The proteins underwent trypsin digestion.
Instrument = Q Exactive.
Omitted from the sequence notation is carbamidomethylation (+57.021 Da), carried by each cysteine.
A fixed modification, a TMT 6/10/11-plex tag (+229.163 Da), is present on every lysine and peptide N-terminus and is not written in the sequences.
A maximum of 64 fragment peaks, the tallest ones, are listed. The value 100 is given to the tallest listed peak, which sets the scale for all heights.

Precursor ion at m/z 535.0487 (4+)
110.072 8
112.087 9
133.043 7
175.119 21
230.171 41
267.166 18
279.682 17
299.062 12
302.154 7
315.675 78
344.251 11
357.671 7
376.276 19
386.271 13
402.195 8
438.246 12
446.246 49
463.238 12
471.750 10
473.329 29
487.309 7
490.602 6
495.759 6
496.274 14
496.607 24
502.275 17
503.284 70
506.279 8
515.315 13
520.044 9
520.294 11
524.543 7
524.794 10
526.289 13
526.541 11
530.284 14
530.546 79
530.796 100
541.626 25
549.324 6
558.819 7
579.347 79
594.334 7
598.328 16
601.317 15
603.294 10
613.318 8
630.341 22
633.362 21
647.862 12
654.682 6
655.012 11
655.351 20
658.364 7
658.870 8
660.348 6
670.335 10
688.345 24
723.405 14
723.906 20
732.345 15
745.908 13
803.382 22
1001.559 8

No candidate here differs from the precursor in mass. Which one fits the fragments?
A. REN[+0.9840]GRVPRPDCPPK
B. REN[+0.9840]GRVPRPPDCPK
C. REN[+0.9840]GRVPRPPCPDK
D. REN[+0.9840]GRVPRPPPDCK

The answer is B. For the b and y ions, the match counts are 12 for A, 14 for B, 11 for C and 11 for D.

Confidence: 99%
What each peak is: imm R-NH3 (112.087), imm C(cam) (133.043), tag ion (230.171), b3^2 (315.675), y1 (376.276), b1 (386.271), y6-NH3^2 (463.238), y6^2 (471.750), y2 (473.329), b11^3 (502.275), y11^3 (503.284), b2 (515.315), b7^2 (520.294), precursor-H2O^4 (530.546), precursor-NH3^4 (530.796), y12^3 (541.626), y8^2 (598.328), b3-NH3 (613.318), b3 (630.341), y3 (633.362), y9^2 (647.862), b4-NH3 (670.335), y11-NH3^2 (745.908)